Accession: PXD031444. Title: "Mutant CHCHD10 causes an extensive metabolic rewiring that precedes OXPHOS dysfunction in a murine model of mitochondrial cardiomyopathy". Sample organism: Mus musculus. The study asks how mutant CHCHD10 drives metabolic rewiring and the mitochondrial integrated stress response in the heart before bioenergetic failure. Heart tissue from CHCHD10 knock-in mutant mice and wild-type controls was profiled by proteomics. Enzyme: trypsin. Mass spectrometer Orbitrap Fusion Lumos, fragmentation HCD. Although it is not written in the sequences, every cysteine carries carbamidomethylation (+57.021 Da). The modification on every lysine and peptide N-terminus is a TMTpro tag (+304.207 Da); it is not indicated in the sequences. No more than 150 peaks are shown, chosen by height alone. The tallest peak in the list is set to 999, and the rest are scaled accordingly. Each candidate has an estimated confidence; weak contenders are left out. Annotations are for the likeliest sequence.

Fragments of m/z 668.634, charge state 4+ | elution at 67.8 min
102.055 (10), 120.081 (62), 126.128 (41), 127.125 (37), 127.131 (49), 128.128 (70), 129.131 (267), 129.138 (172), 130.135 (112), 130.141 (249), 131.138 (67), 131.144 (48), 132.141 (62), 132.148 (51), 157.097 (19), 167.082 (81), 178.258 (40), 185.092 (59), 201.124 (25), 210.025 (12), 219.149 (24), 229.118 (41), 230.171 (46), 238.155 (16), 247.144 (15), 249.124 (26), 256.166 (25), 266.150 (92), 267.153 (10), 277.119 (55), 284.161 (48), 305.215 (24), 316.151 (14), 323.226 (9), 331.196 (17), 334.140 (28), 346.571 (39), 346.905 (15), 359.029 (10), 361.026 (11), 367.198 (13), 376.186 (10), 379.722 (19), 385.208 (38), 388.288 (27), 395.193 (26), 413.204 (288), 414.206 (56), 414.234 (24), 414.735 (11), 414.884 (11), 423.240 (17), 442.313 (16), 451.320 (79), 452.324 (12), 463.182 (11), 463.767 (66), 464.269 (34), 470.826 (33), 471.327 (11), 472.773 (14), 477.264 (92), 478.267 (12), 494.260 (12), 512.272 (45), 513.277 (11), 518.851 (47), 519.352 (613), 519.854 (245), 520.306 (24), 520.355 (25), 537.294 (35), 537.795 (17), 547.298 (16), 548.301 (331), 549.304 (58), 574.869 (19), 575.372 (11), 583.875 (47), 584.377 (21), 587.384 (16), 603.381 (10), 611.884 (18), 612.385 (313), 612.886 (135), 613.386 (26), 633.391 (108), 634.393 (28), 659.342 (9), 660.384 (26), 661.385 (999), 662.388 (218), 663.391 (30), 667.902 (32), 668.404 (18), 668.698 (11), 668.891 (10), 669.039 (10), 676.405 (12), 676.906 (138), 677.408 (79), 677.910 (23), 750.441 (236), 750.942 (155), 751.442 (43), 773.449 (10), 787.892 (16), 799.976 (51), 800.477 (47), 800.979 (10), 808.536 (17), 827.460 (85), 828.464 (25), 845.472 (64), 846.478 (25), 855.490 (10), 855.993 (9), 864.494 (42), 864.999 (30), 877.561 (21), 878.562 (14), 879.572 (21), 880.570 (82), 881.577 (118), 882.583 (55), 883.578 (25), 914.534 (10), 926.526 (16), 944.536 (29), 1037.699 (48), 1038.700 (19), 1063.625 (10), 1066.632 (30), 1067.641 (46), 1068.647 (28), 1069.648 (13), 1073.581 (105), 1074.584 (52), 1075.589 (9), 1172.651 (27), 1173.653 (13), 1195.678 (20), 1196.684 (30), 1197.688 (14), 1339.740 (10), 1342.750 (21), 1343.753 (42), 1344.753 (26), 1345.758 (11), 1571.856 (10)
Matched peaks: Imm-E at 102.055, Imm-F at 120.081, tag reporter at 126.128, tag reporter at 127.125, tag reporter at 127.131, tag reporter at 128.128, tag reporter at 129.131, tag reporter at 129.138, tag reporter at 130.135, tag reporter at 130.141, tag reporter at 131.138, tag reporter at 131.144, tag reporter at 132.141, tag reporter at 132.148, int PS-28 at 157.097, int PS-18 at 167.082, int PS at 185.092, int VE-28 at 201.124, int VF-28 at 219.149, int VE at 229.118, int VF at 247.144, int FE-28 at 249.124, int PSV-18 at 266.150, int PSV-18 iso1 at 267.153, int FE at 277.119, int PSV at 284.161, cleaved tag at 305.215, int SVE at 316.151, int FEG at 334.140, y4^3+ at 346.571, y4^3+ iso1 at 346.905, int EVF at 376.186, int PSVE at 413.204, int PSVE iso1 at 414.206, y2^2+ at 442.313, y1 at 451.320, y1 iso1 at 452.324, int FEGE at 463.182, y3^2+ at 470.826, y3^2+ iso1 at 471.327, b2 at 477.264, b2 iso1 at 478.267, int PSVEV at 512.272, int PSVEV iso1 at 513.277, y4^2+ at 519.352, y4^2+ iso1 at 519.854, a3 at 520.306, y4^2+ iso2 at 520.355, b3 at 548.301, b3 iso1 at 549.304, y5-18^2+ at 574.869, y5-18^2+ iso1 at 575.372, y5^2+ at 583.875, y5^2+ iso1 at 584.377, int PGK at 587.384, y6-18^2+ at 603.381, y6^2+ at 612.385, y6^2+ iso1 at 612.886, y6^2+ iso2 at 613.386, a4 at 633.391, a4 iso1 at 634.393, int PSVEVF at 659.342, b4 at 661.385, b4 iso1 at 662.388, b4 iso2 at 663.391, y7^2+ at 676.906, y7^2+ iso1 at 677.408, y7^2+ iso2 at 677.910, y8^2+ at 750.441, y8^2+ iso1 at 750.942, y8^2+ iso2 at 751.442, y9^2+ at 799.976, y9^2+ iso1 at 800.477, y9^2+ iso2 at 800.979, b6-18 at 827.460, b6-18 iso1 at 828.464, b6 at 845.472, b6 iso1 at 846.478, y10-18^2+ at 855.490, y10-18^2+ iso1 at 855.993, y10^2+ at 864.494, y10^2+ iso1 at 864.999, b7-18 at 926.526, b7 at 944.536, y4 at 1037.699, y4 iso1 at 1038.700, b8 at 1073.581, b8 iso1 at 1074.584, b8 iso2 at 1075.589, b9 at 1172.651, b9 iso1 at 1173.653
Top hit: GDAIPSVEVFEGEPGKK - very strong
PTMs: only the fixed ones
Molecular formula: C102[13C]21H198N22[15N]6O36
Theoretical neutral mass: 2670.5050 Da
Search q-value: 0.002
Source protein: Peroxiredoxin-5, mitochondrial (Prdx5, P99029)
Location: 55-71
Taxon: Mus musculus
Measured neutral mass: 2670.507 Da
Specificity: one end was not made by the enzyme
Residues the ladder does not order: G1-D2, P5-S6